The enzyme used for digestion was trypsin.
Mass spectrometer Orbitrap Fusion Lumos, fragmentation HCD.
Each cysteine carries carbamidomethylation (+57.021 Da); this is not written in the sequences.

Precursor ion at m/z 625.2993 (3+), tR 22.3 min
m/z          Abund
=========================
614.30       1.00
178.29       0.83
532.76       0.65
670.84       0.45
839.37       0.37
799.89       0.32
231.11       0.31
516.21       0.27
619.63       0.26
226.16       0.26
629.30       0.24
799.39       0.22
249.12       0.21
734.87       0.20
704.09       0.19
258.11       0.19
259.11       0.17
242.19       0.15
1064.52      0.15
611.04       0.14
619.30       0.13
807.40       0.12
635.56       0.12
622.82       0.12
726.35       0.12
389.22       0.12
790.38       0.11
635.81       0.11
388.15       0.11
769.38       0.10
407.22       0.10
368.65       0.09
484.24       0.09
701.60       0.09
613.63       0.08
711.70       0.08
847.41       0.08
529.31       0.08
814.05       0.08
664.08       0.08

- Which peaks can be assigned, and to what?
  226.16 (int. PK), 249.12 (a2+), 258.11 (int. EQ), 259.11 (b2-H2O+), 388.15 (b3-H2O+), 389.22 (int. YPK), 484.24 (y8++), 516.21 (b4-H2O+), 532.76 (y9++), 614.30 (y10++), 619.30 (parent-H2O+++), 619.63 (parent-NH3+++), 629.30 (b5-H2O+), 670.84 (y11++), 726.35 (y12-NH3++), 734.87 (y12++), 790.38 (y13-H2O++), 799.39 (y13++), 799.89 (y13++ M+1), 839.37 (y7+), 1064.52 (y9+)

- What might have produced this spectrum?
  EFEQIYPKPGWVEHD
Chance of being right: 99%

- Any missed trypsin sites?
  No missed sites.

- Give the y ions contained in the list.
  y7, y8, y9, y10, y11, y12 and y13.

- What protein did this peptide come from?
  Glycerol kinase (glpK, P0A6F4), residues 35 to 49.